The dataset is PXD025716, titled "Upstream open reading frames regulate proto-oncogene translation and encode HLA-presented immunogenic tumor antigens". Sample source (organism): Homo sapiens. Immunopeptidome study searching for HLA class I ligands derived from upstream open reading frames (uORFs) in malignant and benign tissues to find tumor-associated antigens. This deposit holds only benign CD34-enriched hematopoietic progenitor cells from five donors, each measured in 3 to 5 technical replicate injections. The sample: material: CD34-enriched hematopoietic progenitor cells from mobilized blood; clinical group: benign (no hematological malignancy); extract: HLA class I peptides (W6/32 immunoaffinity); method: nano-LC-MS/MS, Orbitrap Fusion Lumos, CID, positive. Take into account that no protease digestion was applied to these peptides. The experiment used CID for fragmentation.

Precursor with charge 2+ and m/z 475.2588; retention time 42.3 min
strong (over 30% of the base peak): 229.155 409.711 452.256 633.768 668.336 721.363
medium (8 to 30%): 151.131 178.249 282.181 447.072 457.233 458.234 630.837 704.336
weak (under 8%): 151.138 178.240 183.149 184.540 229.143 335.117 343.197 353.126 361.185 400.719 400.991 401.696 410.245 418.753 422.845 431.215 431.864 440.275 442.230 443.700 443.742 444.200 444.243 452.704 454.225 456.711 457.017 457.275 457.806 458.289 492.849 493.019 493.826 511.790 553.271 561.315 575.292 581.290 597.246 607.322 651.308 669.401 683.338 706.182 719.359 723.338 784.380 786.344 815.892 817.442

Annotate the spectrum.
y2 +PI (229.16); y3 +N (343.20); y6 +PNN (668.34); b3 +API (282.18); b6 +PNN (607.32); b7 +N (721.36); y6-NH3 (651.31); b7-NH3 (704.34)

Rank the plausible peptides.
APIPNNNPI (99%)

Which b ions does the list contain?
b3, b6 and b7.

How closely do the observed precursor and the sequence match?
Calc. m/z 475.2587, error +0.2 ppm.